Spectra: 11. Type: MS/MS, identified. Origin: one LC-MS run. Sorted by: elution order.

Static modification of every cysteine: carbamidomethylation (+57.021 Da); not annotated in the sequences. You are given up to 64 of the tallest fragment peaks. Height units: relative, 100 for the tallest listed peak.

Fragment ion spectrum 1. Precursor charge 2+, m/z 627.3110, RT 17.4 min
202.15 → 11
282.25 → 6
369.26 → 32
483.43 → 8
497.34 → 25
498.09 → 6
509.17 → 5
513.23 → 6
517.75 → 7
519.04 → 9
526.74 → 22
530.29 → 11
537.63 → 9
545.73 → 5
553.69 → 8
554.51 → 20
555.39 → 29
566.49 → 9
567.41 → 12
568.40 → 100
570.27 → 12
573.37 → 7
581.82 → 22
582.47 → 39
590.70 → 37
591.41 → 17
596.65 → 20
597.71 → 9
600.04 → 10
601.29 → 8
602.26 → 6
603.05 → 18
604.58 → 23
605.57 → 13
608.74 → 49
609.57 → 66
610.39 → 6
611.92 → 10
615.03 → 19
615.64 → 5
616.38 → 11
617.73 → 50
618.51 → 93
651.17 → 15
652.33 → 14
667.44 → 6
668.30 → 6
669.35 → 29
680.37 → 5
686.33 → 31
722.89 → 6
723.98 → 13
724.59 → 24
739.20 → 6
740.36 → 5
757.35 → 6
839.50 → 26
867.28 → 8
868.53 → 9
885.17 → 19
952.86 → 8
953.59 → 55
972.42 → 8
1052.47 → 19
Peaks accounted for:
282.25,y2 +TR[+6.0201]
369.26,y3 +S
497.34,y4 +Q
568.40,y5 +A
667.44,y6 +V
724.59,y7 +G
839.50,y8 +D
953.59,y9 +N
1052.47,y10 +V
526.74,y10^2
202.15,b2 +SN
530.29,b5 +VND
686.33,b7 +GV
757.35,b8 +A
972.42,b10 +QS
513.23,b5-NH3
570.27,b6-NH3
669.35,b7-NH3
868.53,b9-NH3
618.51,prec-H2O^2
ID: SNVNDGVAQSTR[+6.0201] (prob. 99%)
Modifications: a heavy SILAC label on R12 | Formula: C42[13C]6H82N18O21 | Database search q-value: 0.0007 | Taxon: Mus musculus | Neutral mass: 1252.607 Da

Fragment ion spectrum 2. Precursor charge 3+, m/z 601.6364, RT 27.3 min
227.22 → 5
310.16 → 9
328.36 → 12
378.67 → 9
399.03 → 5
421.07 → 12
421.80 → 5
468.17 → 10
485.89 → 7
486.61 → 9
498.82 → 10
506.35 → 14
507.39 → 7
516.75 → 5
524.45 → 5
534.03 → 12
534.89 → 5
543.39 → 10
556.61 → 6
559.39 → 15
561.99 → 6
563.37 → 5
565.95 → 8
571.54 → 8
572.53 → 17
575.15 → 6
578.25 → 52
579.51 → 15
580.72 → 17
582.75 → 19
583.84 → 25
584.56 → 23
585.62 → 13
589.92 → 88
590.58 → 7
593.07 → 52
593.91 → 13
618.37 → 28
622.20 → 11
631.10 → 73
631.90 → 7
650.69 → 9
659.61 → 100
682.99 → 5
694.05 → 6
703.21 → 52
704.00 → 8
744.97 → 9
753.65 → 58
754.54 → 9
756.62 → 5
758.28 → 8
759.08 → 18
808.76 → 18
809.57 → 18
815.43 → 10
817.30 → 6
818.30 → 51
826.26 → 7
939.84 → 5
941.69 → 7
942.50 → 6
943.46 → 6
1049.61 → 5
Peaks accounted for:
618.37,y6
534.03,y10^2
582.75,y11^2 +P
631.10,y12^2 +P
421.07,y12^3
659.61,y13^2 +G
703.21,y14^2 +S
753.65,y15^2 +T
818.30,y16^2 +E
578.25,y17^3 +P
399.03,b4
543.39,b6 +SG
593.07,b12^2
468.17,b5-H2O
584.56,b12-H2O^2
310.16,y3-NH3 or y6^2
ID: APETSGPPPVDHPPPSSK[+6.0201] (prob. 99%)
Modifications: a heavy SILAC label on K18 | Formula: C73[13C]6H121N21O27 | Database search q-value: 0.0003 | Taxon: Mus musculus | Neutral mass: 1801.887 Da

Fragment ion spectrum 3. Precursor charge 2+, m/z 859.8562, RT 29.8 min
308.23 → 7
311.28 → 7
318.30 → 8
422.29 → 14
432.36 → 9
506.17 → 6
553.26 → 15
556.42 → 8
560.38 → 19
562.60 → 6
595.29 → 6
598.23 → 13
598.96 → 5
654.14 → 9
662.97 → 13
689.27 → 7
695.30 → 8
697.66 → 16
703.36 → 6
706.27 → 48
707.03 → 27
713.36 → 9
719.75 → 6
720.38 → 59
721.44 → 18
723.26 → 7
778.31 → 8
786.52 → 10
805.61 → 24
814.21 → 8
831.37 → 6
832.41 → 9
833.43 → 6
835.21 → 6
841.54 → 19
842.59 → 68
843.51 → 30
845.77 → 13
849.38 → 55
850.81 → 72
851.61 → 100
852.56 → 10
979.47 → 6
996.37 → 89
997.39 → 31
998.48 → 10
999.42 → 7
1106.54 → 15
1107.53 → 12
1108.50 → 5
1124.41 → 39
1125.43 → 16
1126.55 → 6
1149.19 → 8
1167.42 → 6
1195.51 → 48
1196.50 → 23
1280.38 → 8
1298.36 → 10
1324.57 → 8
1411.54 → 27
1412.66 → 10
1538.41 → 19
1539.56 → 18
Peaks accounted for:
318.30,y2 +HR[+6.0201]
432.36,y3 +N
560.38,y4 +Q
720.38,y5 +C
849.38,y6 +E
996.37,y7 +F
1124.41,y8 +Q
562.60,y8^2
1195.51,y9 +A
598.23,y9^2
1324.57,y10 +E
662.97,y10^2
1411.54,y11 +S
706.27,y11^2
786.52,y12^2 +C
308.23,b2 +FC
595.29,b5 +SEA
723.26,b6 +Q
1538.41,b12
703.36,y5-NH3
831.37,y6-H2O
979.47,y7-NH3
1106.54,y8-H2O
506.17,b4-H2O
695.30,a6
850.81,prec-H2O^2
851.61,prec-NH3^2
721.44,y5 13C
997.39,y7 13C
1107.53,y8-H2O 13C
1125.43,y8 13C
1196.50,y9 13C
1412.66,y11 13C
1539.56,b12 13C
ID: FCSEAQFECQNHR[+6.0201] (prob. 99%)
Modifications: a heavy SILAC label on R13 | Formula: C64[13C]6H101N23O24S2 | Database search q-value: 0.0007 | Taxon: Mus musculus | Neutral mass: 1717.698 Da

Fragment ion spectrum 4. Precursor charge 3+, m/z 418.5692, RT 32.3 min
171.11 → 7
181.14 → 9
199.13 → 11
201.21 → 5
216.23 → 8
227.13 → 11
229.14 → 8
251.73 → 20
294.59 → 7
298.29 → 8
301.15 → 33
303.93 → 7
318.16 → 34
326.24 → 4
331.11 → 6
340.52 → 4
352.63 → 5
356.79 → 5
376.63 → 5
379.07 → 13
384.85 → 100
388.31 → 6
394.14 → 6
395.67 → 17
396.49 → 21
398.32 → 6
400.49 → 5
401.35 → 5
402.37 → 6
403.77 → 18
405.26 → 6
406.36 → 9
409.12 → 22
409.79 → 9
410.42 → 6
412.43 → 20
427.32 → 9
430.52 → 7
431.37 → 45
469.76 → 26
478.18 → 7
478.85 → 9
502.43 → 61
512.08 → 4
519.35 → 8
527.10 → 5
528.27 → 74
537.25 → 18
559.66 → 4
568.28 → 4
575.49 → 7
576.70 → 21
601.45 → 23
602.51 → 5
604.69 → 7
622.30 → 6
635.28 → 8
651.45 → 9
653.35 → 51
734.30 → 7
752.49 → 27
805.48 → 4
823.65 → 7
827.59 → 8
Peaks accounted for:
181.14,y1 +R[+6.0201]
318.16,y2 +H
431.37,y3 +I
216.23,y3^2
502.43,y4 +A
251.73,y4^2
601.45,y5 +V
301.15,y5^2
827.59,y7 +PE
478.85,y8^2 +E
528.27,y9^2 +V
384.85,y10^3 +P
199.13,b2 +TP
298.29,b3 +V
427.32,b4 +E
653.35,b6 +PE
752.49,b7 +V
412.43,b8^2 +A
537.25,b10^2 +IH
469.76,y8-H2O^2
519.35,y9-H2O^2
805.48,b8-H2O
171.11,a2
602.51,y5 13C
ID: TPVEPEVAIHR[+6.0201] (prob. 99%)
Modifications: a heavy SILAC label on R11 | Formula: C49[13C]6H90N16O17 | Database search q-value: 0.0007 | Taxon: Mus musculus | Neutral mass: 1252.686 Da

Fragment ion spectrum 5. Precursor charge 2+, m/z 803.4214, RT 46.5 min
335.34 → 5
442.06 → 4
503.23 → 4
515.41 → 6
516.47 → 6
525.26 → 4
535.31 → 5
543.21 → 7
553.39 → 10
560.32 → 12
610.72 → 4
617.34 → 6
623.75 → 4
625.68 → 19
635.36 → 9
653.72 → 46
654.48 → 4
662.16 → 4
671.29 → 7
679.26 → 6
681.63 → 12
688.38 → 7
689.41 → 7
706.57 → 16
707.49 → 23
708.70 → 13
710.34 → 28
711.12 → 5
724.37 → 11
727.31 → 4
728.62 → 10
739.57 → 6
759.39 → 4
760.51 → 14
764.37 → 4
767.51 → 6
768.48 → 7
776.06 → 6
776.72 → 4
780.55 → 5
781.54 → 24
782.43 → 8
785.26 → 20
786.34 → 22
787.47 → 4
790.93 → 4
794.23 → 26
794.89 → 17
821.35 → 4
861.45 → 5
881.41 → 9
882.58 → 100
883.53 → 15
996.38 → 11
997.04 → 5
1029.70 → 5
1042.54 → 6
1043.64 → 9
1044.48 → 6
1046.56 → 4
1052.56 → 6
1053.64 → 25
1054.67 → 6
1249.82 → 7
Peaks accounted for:
335.34,y3 +GPR[+6.0201]
503.23,y5 +PA
560.32,y6 +G
728.62,y8 +PA
882.58,y10 +PG
1053.64,y12 +GN
1249.82,y14 +PV
625.68,y14^2
653.72,y15^2 +G
553.39,b6
724.37,b8 +GN
821.35,b9 +P
1046.56,b12 +GPA
767.51,y9-H2O
768.48,y9-NH3
535.31,b6-H2O
707.49,b8-NH3
861.45,b10-NH3
525.26,a6
710.34,y16^2 or y8-H2O
883.53,y10 13C
1054.67,y12 13C
ID: GELGPVGNPGPAGPAGPR[+6.0201] (prob. 99%)
Modifications: a heavy SILAC label on R18 | Formula: C63[13C]6H110N22O22 | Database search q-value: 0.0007 | Taxon: Mus musculus | Neutral mass: 1604.828 Da

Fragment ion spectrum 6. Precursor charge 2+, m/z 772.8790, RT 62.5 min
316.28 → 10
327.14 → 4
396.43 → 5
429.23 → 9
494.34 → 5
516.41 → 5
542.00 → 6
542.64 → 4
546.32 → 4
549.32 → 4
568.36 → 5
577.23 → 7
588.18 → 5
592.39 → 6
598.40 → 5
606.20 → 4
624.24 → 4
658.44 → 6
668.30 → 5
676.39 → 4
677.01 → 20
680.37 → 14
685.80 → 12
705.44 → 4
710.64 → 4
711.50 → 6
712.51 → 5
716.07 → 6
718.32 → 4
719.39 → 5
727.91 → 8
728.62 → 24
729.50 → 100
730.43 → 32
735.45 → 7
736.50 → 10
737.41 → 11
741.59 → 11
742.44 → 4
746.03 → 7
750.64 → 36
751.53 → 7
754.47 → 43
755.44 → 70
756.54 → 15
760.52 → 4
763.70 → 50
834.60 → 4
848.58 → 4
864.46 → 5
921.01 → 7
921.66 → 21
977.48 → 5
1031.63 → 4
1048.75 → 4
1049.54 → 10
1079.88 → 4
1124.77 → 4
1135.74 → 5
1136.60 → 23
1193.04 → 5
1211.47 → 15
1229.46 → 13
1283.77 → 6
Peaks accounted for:
316.28,y2 +YK[+6.0201]
429.23,y3 +I
705.44,y5 +YL
834.60,y6 +E
921.66,y7 +S
1049.54,y8 +Q
1136.60,y9 +S
1283.77,y10 +F
685.80,y11^2 +S
729.50,y12^2 +S
624.24,b6
1229.46,b11
1031.63,y8-H2O
677.01,y11-H2O^2
606.20,b6-H2O
1211.47,b11-H2O
763.70,prec-H2O^2
ID: SSSFSQSEYLIYK[+6.0201] (prob. 99%)
Modifications: a heavy SILAC label on K13 | Formula: C64[13C]6H103N15O24 | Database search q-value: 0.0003 | Taxon: Mus musculus | Neutral mass: 1543.743 Da

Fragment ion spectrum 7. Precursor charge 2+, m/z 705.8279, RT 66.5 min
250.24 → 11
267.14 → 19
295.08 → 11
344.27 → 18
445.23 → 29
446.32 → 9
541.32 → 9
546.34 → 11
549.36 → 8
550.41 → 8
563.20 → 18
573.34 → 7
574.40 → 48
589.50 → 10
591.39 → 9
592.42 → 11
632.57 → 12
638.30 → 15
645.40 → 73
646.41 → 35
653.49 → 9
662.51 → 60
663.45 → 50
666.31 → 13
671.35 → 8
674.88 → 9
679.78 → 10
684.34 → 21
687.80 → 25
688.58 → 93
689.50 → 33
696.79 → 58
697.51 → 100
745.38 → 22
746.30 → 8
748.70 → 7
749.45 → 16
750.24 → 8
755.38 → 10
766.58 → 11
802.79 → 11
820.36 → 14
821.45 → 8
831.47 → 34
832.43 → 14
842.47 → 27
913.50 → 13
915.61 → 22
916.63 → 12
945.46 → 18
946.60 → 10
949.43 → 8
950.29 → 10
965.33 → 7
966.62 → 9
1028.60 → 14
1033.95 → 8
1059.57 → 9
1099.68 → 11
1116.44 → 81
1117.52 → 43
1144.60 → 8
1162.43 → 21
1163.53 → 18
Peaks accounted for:
344.27,y2 +YR[+6.0201]
445.23,y3 +T
574.40,y4 +E
645.40,y5 +A
831.47,y6 +W
945.46,y7 +N
1059.57,y8 +N
1116.44,y9 +G
632.57,y10^2 +F
295.08,b2 +FF
766.58,b6
966.62,b8 +AE
563.20,b5-NH3
749.45,b6-NH3
820.36,b7-NH3
949.43,b8-NH3
267.14,a2
696.79,prec-H2O^2
446.32,y3 13C
646.41,y5 13C
821.45,b7-NH3 13C
832.43,y6 13C
946.60,y7 13C
1117.52,y9 13C
ID: FFGNNWAETYR[+6.0201] (prob. 99%)
Modifications: a heavy SILAC label on R11 | Formula: C60[13C]6H85N17O18 | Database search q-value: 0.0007 | Taxon: Mus musculus | Neutral mass: 1409.641 Da

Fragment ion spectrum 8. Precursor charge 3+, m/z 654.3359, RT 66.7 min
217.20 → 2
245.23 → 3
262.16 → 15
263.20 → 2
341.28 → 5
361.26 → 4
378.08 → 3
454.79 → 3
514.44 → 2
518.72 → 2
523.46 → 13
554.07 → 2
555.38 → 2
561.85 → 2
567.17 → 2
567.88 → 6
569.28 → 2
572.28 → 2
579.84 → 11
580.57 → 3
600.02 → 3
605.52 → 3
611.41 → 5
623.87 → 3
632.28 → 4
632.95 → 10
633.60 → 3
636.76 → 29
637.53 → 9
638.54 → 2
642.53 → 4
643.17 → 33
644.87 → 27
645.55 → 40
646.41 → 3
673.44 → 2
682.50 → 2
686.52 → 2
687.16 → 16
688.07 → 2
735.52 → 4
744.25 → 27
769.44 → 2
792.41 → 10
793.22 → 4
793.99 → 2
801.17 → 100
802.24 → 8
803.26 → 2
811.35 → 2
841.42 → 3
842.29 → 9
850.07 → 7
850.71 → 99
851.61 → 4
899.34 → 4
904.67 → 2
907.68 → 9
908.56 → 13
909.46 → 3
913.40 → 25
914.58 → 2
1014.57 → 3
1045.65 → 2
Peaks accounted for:
341.28,y2 +CR[+6.0201]
569.28,y4 +VE
908.56,y7 +PEI
1045.65,y8 +H
523.46,y8^2
579.84,y9^2 +L
636.76,y10^2 +I
687.16,y11^2 +T
744.25,y12^2 +N
801.17,y13^2 +N
850.71,y14^2 +V
907.68,y15^2 +N
262.16,b2 +FN
361.26,b3 +V
245.23,b2-NH3
673.44,b6-NH3
792.41,y13-H2O^2 or y13-NH3^2
909.46,y7 13C
ID: FNVNNTILHPEIVECR[+6.0201] (prob. 99%)
Modifications: a heavy SILAC label on R16 | Formula: C79[13C]6H135N25O26S | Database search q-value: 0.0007 | Taxon: Mus musculus | Neutral mass: 1959.986 Da

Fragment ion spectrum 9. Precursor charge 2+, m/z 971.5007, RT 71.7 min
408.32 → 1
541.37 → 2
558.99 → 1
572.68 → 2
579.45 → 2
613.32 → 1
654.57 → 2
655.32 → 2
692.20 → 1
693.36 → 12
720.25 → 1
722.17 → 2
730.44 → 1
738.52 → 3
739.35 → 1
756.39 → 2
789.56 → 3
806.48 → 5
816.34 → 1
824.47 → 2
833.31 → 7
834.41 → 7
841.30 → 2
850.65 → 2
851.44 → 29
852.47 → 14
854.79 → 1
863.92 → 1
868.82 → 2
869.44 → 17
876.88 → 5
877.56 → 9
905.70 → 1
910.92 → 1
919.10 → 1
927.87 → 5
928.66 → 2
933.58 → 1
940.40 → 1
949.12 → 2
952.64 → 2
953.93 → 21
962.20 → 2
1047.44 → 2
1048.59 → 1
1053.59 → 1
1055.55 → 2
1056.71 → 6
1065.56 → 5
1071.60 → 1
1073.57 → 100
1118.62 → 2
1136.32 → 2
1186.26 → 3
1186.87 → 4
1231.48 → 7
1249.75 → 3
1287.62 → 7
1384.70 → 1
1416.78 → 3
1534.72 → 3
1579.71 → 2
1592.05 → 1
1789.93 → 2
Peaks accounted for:
693.36,y7
806.48,y8 +I
877.56,y9 +A
1073.57,y11 +PV
1186.87,y12 +L
1287.62,y13 +T
1416.78,y14 +E
1579.71,y15 +Y
869.44,b7
1065.56,b9 +PV
1249.75,b11 +AI
1534.72,b14 +NGN
1789.93,b17 +GPT
789.56,y8-NH3
1055.55,y11-H2O
1056.71,y11-NH3
851.44,b7-H2O
1047.44,b9-H2O
ID: NTFYETLPVAINGNGPTK[+6.0201] (prob. 99%)
Modifications: a heavy SILAC label on K18 | Formula: C81[13C]6H134N22O28 | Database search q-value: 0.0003 | Taxon: Mus musculus | Neutral mass: 1940.987 Da

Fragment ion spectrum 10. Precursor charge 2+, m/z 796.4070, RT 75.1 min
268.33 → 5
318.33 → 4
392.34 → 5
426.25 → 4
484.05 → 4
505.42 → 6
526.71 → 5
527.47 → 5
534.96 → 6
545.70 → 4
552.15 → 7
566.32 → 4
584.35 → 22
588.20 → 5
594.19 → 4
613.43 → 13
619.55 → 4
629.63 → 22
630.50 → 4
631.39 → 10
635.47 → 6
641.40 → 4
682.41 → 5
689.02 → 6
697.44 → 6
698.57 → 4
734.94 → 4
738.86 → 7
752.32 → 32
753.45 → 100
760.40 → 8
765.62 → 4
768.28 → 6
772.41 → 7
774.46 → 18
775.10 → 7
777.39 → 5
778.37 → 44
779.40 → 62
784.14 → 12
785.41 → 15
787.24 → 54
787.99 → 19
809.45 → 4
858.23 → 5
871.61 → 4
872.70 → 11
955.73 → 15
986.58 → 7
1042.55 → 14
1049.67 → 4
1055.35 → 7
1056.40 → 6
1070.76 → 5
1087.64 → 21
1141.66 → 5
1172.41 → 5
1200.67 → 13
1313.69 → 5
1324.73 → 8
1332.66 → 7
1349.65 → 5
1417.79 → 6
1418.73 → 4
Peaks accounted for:
268.33,y2 +DK[+6.0201]
785.41,y7
872.70,y8 +S
986.58,y9 +N
1087.64,y10 +T
1200.67,y11 +I
1313.69,y12 +L
392.34,b3 +MFL
505.42,b4 +I
1324.73,b12
584.35,y5-NH3
787.24,prec-H2O^2
ID: MFLITNSPSSFVDK[+6.0201] (prob. 99%)
Modifications: a heavy SILAC label on K14 | Formula: C66[13C]6H112N16O22S | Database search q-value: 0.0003 | Neutral mass: 1590.799 Da

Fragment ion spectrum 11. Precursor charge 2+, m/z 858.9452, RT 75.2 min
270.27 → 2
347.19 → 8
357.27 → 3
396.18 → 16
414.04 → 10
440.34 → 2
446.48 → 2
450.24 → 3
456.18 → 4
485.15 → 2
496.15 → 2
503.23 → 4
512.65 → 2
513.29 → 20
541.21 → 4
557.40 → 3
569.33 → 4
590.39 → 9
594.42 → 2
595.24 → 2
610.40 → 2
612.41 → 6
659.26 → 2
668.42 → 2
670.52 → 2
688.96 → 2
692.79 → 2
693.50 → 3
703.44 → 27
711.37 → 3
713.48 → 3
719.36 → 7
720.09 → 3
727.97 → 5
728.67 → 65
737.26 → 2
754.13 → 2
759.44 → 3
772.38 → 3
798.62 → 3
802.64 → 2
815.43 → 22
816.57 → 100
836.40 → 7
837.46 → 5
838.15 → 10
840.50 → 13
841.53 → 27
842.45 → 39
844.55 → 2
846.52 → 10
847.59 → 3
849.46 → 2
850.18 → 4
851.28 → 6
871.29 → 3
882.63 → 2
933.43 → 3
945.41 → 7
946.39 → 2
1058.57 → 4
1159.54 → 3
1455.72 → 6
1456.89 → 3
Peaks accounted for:
440.34,y4
612.41,y6 +AT
759.44,y7 +F
846.52,y8 +S
945.41,y9 +V
1058.57,y10 +L
1455.72,y14
728.67,y14^2
659.26,b6
772.38,b7 +L
871.29,b8 +V
595.24,y6-NH3
719.36,y14-H2O^2
847.59,y8 13C
946.39,y9 13C
1456.89,y14 13C
ID: NFPQATLVSFATTGEK[+6.0201] (prob. 99%)
Modifications: a heavy SILAC label on K16 | Formula: C71[13C]6H119N19O25 | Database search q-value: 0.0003 | Taxon: Mus musculus | Neutral mass: 1715.876 Da

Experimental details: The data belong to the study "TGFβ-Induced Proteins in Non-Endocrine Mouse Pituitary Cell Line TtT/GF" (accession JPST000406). The sample analysed here came from Mus musculus. The study asks which proteins are induced by TGFβ in the mouse pituitary cell line TtT/GF, which has folliculostellate and pericyte-like properties. SILAC was used: vehicle-treated cells in light medium were mixed with heavy-labelled cells treated with TGFβ or with the TGFβ receptor I inhibitor SB431542, in three experiments, with fractionated samples measured twice. The sample was digested using trypsin. These spectra were measured on LTQ Orbitrap. Fragment masses are of low resolution, good to about 0.5 m/z.